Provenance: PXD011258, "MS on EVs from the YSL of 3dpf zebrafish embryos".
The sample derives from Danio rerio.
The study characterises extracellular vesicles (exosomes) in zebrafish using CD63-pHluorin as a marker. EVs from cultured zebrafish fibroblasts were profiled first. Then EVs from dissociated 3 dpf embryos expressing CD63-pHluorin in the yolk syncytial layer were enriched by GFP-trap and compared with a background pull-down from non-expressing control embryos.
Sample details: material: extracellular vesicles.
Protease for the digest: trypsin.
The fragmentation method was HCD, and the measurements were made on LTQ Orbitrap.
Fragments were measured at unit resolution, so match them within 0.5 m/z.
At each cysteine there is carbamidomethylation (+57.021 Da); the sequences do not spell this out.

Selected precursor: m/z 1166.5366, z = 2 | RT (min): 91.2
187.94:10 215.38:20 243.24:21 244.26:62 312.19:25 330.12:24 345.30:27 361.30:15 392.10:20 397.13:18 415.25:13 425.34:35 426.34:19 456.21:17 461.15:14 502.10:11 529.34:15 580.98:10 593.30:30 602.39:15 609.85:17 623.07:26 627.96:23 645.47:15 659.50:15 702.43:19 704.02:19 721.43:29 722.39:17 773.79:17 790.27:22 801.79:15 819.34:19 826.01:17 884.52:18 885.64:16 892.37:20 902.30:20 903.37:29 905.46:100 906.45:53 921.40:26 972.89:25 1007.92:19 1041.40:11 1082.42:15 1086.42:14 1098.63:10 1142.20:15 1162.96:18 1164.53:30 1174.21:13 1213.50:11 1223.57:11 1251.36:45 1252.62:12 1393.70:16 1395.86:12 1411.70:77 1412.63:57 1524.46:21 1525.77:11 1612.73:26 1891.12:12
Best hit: LESLYDSLCSGSDPSQTFTPK (99%)
Modified residues: only the fixed ones; Formula: C100H154N24O38S; Calculated mass: 2331.0577 Da; Matched intensity: 50%; Species: Danio rerio; Measured neutral mass: 2331.059 Da
Peaks accounted for:
243.24 b2
244.26 y2
312.19 b3-H2O
330.12 b3
345.30 y3
415.25 a4
425.34 b4-H2O
593.30 y5
721.43 y6 or b6
790.27 b7-H2O
903.37 b8-H2O
905.46 y8
906.45 y8 iso1
921.40 b8
1164.53 y11
1251.36 y12
1411.70 y13
1412.63 y13 iso1
1524.46 b14 or y14